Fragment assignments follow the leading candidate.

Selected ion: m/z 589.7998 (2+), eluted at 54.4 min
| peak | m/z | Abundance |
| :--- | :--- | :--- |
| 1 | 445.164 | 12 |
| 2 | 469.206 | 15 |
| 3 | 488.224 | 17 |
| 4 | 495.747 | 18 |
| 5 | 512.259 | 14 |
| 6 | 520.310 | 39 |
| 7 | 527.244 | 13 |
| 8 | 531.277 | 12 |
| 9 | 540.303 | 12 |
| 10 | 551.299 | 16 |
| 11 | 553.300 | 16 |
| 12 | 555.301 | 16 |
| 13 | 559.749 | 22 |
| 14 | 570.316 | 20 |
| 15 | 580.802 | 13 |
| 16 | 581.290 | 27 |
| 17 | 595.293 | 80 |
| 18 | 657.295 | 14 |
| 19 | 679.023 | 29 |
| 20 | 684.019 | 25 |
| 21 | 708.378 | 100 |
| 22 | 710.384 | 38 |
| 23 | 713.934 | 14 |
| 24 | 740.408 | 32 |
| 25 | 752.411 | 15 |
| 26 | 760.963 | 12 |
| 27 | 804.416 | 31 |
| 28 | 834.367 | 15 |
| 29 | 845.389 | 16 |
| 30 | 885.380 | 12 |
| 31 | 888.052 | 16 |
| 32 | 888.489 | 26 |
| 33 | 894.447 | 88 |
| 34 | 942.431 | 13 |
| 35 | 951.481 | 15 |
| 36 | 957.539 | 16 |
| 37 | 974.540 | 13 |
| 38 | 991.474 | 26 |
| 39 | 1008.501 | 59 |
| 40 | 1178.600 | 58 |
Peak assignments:
- 708.38: y5
- 894.45: y6
- 595.29: y4
- 1008.50: y7
- 1178.60: precursor
- 740.41: b6
- 581.29: precursor-NH3++
- 991.47: y7-NH3
- 570.32: internal-NWLR
- 495.75: y7-H2O++
- 580.80: precursor-H2O++
- 974.54: b8
Proposed peptides:
  GLNWLRFSW [99%]
Molecular formula: C58H79N15O12
Monoisotopic mass: 1177.6033 Da
Backbone bonds with an ion: 6 of 8
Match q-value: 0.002
Order not fixed by the main ion series: G1-L2, F7-S8

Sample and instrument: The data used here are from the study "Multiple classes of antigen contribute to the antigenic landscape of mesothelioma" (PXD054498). The sample is from Homo sapiens. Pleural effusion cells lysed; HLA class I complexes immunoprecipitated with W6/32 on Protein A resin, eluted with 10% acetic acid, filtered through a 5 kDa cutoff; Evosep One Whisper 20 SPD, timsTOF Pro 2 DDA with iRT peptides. Sample details: material: pleural effusion cells; clinical group: epithelioid malignant pleural mesothelioma; extract: HLA class I peptides (W6/32 immunoprecipitation). No protease digestion was performed before the peptides were measured. These spectra were measured on Bruker Daltonics timsTOF series.